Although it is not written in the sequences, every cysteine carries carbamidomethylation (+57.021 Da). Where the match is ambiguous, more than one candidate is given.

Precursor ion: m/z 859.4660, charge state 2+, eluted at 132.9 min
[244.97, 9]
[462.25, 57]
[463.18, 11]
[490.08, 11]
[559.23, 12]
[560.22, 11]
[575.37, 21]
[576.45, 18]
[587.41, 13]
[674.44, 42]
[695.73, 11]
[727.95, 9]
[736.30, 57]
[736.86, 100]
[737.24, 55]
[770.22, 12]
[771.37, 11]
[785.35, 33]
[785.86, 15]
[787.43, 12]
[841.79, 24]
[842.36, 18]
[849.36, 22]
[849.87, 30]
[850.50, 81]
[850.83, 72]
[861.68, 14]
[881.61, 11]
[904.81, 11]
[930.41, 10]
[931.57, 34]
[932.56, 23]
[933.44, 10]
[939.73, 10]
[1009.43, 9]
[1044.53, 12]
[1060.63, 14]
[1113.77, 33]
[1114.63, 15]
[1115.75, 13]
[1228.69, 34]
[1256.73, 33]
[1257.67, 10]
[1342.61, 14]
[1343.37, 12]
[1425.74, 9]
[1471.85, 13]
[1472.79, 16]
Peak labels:
- y4, 462.25
- y5, 575.37
- y6, 674.44
- y9, 931.57
- y10, 1060.63
- y12, 1228.69
- y13, 1342.61
- y15++, 785.86
- b5, 587.41
- b7, 787.43
- b10, 1044.53
- b12, 1256.73
- b7-NH3, 770.22
- b14-NH3, 1425.74
- a5, 559.23
- parent-H2O++, 850.50
- y4 isotope, 463.18
- y9 isotope, 932.56
- b12 isotope, 1257.67
Best match: FLDNPAEASVVLSVEK
Confidence: confident
Mods: none
Calculated monoisotopic mass: 1716.8934 Da
Precursor mass error: +14.0 ppm
Intensity explained: 41%
Backbone bonds with an ion: 9 of 15
Source protein: Ribosome hibernation promoting factor (hpf, S7V2L1)
Location: 30-45
Organism: Desulfococcus multivorans
Residues the ladder does not order: L2-D3, A8-V10, S13-K16

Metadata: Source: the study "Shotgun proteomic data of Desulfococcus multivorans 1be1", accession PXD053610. Organism of origin: Desulfococcus multivorans DSM 2059. Proteogenomic study of how Desulfobacteraceae sulfate-reducing bacteria achieve nutritional versatility. Desulfococcus multivorans 1be1 was grown on many single substrates (17 conditions), and whole-cell soluble proteomes from three biological replicates per substrate were profiled by shotgun LC-MS/MS to find substrate-specific and constitutive proteins. The sample: strain: 1be1 (DSM 2059); material: cells; extract: whole-cell lysate, tryptic digest (soluble proteins, shotgun). Proteins were proteolysed with trypsin. MS used: Bruker Daltonics amaZon series. Expect fragment mass errors of up to 0.5 m/z.